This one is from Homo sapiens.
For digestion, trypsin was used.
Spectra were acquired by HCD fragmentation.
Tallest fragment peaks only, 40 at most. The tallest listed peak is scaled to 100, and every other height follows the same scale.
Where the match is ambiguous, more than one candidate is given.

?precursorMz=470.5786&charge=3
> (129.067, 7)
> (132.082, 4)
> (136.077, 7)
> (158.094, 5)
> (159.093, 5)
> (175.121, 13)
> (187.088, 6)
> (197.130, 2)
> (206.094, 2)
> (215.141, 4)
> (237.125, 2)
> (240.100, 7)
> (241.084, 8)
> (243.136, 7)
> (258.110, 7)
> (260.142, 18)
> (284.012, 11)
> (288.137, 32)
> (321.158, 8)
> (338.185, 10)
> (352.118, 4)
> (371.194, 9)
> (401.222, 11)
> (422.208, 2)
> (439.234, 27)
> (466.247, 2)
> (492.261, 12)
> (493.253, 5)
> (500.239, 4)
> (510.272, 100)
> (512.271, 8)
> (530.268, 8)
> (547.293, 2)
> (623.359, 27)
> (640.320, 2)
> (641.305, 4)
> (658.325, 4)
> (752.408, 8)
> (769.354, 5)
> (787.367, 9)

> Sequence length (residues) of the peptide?
Residue count: 11.

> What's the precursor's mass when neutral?
Taking the proton mass 1.00728 off the m/z and then multiplying by 3 gives 1408.714 Da.

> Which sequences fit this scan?
MRLEQEIATYR (90%)

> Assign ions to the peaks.
510.272: y4
439.234: y3
623.359: y5
175.121: y1
492.261: y4-H2O
338.185: y2
371.194: LEQ internal
321.158: y2-NH3
512.271: b4-H2O
752.408: y6
136.077: Imm-Y
258.110: EQ internal
240.100: EQ-H2O internal
243.136: LE internal
493.253: y4-NH3
158.094: y1-NH3
215.141: LE-CO internal
641.305: b5-NH3
500.239: LEQE internal
640.320: b5-H2O
422.208: y3-NH3

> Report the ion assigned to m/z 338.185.
The peak at m/z 338.185 is y2: the last 2 residues (YR), charge 1+.